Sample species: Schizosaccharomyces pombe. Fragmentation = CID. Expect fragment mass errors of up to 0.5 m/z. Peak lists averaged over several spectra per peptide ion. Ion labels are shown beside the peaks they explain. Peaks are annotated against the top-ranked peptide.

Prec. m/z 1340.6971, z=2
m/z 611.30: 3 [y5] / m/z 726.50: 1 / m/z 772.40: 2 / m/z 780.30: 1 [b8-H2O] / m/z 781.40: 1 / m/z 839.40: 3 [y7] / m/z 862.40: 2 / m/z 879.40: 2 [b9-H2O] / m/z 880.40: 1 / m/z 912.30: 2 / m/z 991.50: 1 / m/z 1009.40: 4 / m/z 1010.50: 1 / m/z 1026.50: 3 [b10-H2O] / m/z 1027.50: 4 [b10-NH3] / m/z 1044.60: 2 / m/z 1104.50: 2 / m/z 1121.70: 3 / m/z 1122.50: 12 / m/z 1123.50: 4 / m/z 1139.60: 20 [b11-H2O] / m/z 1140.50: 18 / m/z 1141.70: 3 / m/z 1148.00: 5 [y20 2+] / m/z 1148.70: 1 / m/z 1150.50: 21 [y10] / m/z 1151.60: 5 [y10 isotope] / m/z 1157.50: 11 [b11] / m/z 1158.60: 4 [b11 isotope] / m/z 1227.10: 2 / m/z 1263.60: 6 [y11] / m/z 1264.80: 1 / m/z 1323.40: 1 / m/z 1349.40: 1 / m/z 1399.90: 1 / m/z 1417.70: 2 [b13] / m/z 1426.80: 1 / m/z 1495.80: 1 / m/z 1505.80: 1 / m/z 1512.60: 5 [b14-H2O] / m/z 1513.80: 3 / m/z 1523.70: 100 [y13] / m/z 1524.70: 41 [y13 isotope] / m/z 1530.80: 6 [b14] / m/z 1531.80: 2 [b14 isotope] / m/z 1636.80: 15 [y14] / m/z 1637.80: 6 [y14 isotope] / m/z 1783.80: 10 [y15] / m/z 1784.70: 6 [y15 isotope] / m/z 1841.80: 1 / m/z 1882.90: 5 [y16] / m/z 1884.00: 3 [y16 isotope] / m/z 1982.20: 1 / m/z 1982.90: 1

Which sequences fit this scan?
NLGTPSEVVFLPYLPTILDSFSDR
Posterior probability: 0.99
Alternative assignments: none

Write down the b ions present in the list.
b11, b13 and b14.

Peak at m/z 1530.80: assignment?
The ion observed at m/z 1530.80 is b14. It represents the first 14 residues (NLGTPSEVVFLPYL), charge 1+.

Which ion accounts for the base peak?
mz=1523.70; ion=y13; description=the last 13 residues (PYLPTILDSFSDR), charge 1+

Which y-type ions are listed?
y5, y7, y10, y11, y13, y14, y15, y16 and y20.